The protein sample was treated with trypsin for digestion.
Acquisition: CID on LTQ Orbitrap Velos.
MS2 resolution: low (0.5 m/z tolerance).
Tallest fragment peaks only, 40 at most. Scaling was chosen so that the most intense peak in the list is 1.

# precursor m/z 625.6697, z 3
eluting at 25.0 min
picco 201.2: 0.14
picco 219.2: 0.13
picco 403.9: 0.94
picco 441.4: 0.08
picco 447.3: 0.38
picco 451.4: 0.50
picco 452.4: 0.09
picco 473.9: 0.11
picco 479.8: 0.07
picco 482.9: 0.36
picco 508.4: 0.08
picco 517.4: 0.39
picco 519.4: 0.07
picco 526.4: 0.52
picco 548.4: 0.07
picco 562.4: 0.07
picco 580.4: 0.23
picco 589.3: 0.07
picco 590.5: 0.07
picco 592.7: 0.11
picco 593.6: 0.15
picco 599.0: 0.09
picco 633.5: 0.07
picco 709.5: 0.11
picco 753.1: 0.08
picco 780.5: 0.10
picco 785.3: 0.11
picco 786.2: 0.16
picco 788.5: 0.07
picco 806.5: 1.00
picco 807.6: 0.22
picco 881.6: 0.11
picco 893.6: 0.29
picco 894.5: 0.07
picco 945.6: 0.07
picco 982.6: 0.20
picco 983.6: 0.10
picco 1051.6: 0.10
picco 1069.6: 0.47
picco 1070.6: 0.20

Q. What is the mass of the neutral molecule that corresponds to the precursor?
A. 1873.987 Da [(m/z − 1.00728) × 3].

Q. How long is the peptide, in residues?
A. 11 residues in total.

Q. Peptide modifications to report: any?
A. Yes, the peptide carries an iTRAQ 8-plex tag on the N-terminus, oxidation on M4 and an iTRAQ 8-plex tag on K11.

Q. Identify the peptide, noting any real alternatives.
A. [+304.2054]-TLNM[+15.9949]TTSPEEK[+304.2054] - 99%

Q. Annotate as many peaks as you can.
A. 806.5 -> y4 | 403.9 -> y4++ | 526.4 -> b7-H2O++ | 451.4 -> y1 | 1069.6 -> b7 | 447.3 -> y5++ | 482.9 -> b6-H2O++ | 893.6 -> y5 | 580.4 -> y2 | 807.6 -> y4 13C | 1070.6 -> b7 13C | 982.6 -> b6 | 881.6 -> b5 | 709.5 -> y3 | 1051.6 -> b7-H2O | 983.6 -> b6 13C | 780.5 -> b4 | 452.4 -> y1 13C | 441.4 -> b5++ | 562.4 -> y2-H2O | 633.5 -> b3 | 894.5 -> y5 13C | 548.4 -> y7++ | 519.4 -> b2 | 788.5 -> y4-H2O